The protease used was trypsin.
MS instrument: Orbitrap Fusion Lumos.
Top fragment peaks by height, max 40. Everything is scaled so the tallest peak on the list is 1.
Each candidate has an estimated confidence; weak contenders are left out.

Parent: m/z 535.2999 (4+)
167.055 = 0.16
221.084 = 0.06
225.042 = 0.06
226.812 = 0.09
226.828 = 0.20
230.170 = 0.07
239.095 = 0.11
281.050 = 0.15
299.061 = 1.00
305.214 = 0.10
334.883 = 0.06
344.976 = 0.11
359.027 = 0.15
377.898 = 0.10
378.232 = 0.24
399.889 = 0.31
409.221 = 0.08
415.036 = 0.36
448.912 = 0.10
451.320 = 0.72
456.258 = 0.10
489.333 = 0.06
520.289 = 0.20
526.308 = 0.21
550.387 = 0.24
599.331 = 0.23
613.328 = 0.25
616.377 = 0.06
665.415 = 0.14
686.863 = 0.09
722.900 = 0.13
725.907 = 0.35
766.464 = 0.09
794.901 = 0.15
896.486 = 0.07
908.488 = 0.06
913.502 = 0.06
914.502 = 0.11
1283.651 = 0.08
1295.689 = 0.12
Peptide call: [+304.2071]-QQGHRQWFTDVK[+304.2071]
ID confidence: 99%
Monoisotopic mass: 2137.1678 Da
Error: +1.3 ppm
Matched intensity: 31%
Cleavages seen: 7 of 11
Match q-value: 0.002
Neutral mass: 2137.170 Da
Assignments: y1 = 451.320, y2 = 550.387, y3 = 665.415, y4 = 766.464, b5++ = 456.258, b6++ = 520.289, b7++ = 613.328, b7+++ = 409.221, b8++ = 686.863, b10++ = 794.901, tag ion = 305.214